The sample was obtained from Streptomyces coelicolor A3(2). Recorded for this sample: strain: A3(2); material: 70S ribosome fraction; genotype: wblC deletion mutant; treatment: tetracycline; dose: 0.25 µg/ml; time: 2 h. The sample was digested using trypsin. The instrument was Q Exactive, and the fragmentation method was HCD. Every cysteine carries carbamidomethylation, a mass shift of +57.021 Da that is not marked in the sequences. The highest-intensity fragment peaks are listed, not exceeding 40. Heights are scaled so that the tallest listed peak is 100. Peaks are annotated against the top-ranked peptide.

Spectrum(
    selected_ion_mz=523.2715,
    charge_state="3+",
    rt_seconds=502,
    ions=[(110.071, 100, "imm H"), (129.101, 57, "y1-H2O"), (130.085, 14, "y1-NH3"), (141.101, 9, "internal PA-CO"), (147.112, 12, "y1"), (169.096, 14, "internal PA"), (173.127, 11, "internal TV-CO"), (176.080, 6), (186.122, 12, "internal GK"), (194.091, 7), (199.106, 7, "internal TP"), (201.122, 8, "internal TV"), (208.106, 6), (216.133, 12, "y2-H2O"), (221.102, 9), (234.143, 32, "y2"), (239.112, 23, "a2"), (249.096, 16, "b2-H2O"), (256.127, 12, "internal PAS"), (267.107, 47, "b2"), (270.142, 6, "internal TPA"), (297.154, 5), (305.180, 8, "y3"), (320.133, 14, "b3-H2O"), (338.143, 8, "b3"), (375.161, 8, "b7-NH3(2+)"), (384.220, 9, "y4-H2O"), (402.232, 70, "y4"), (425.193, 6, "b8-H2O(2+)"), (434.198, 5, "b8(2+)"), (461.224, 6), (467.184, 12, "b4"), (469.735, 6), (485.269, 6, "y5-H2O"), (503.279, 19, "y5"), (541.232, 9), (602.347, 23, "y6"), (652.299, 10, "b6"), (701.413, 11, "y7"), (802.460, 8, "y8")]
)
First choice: HEAEGKNTVVTPASK, probability 0.99
Modifications: none
Chemical formula: C66H110N20O24
Theoretical neutral mass: 1566.8002 Da
Bond coverage: 12 of 14
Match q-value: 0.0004
From protein: Large ribosomal subunit protein uL23 (rplW, Q9L0D8)
Location: 27-41
Neutral mass: 1566.793 Da
Stretches of unproven order: H1-E2, G5-K6